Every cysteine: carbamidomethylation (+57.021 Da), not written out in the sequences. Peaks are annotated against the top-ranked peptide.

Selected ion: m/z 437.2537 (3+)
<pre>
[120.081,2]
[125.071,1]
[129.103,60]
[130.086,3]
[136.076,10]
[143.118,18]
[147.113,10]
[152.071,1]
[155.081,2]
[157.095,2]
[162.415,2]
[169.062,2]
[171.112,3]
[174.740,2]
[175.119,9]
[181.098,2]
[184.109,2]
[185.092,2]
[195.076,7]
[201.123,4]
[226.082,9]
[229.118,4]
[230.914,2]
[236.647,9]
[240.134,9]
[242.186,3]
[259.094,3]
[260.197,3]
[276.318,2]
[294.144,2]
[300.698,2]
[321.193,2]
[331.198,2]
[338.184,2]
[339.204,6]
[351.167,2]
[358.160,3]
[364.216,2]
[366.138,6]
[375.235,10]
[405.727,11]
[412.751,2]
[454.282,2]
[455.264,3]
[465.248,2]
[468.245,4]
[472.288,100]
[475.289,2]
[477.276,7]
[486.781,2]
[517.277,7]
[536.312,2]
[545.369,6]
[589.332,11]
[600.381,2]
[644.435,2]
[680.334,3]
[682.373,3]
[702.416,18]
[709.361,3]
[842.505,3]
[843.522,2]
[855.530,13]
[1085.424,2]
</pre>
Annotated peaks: 175.12 (y1) | 375.24 (y3) | 472.29 (y4) | 236.65 (y4^2+) | 600.38 (y5) | 300.70 (y5^2+) | 842.51 (y7) | 240.13 (b2) | 339.20 (b3) | 468.25 (b4) | 454.28 (y4-H2O) | 455.26 (y4-NH3) | 412.75 (y7-H2O^2+) | 477.28 (y8-H2O^2+) | 321.19 (b3-H2O) | 358.16 (internal VEE)
Likeliest peptide: (pyro)-QKVEELKPSLR [0.99]
Molecular formula: C58H100N16O18
Monoisotopic mass: 1308.7402 Da
Error: -0.7 ppm
Explained intensity: 39%
Stretches of unproven order: Q1-K2, E5-L6, S9-L10

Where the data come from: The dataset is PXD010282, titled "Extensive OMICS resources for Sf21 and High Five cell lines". The study covers Spodoptera frugiperda and Trichoplusia ni. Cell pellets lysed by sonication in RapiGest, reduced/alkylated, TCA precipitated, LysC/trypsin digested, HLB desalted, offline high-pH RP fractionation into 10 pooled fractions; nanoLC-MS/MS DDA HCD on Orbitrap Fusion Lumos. Sample details: strain: High Five; material: cells; extract: tryptic peptides, high pH reversed-phase prefractionated; method: MaxQuant Andromeda peak list, HCD FTMS. The protein sample was treated with trypsin for digestion. These are deconvoluted peaks, so an ion of higher charge, the precursor included, can appear at its 1+ m/z.